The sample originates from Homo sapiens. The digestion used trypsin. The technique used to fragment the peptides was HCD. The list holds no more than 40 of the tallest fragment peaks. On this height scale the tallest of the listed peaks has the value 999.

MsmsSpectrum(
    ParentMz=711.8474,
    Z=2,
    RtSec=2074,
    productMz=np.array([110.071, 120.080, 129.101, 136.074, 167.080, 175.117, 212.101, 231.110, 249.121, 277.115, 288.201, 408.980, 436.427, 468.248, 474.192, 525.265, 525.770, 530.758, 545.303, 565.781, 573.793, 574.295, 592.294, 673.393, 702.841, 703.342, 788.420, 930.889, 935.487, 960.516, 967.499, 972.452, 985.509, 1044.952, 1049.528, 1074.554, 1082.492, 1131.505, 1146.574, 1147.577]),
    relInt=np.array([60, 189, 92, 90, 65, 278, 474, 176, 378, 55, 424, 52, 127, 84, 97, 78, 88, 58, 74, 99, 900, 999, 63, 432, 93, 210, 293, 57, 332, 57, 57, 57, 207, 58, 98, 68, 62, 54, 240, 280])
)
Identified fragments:
120.080 → imm. F
175.117 → y(1)
212.101 → internal PN
249.121 → a(2)
277.115 → b(2)
288.201 → y(2)
468.248 → y(7)(2+)
474.192 → internal PNFD
525.265 → y(8)(2+)
525.770 → y(8)(2+) 13C
545.303 → y(4)
573.793 → y(9)(2+)
574.295 → y(9)(2+) 13C
673.393 → y(5)
702.841 → p-H2O(2+)
703.342 → p-NH3(2+)
788.420 → y(6)
935.487 → y(7)
1049.528 → y(8)
1146.574 → y(9)
1147.577 → y(9) 13C
First choice: EFPNFDKQELR [firm]
Elemental formula: C64H95N17O20 | Calculated monoisotopic mass: 1421.6939 Da | Explained intensity: 80% | Source protein: SWI/SNF-related matrix-associated actin-dependent regulator of chromatin subfamily A containing DEAD/H box 1 (SMARCAD1, Q9H4L7) | Protein's organism: Homo sapiens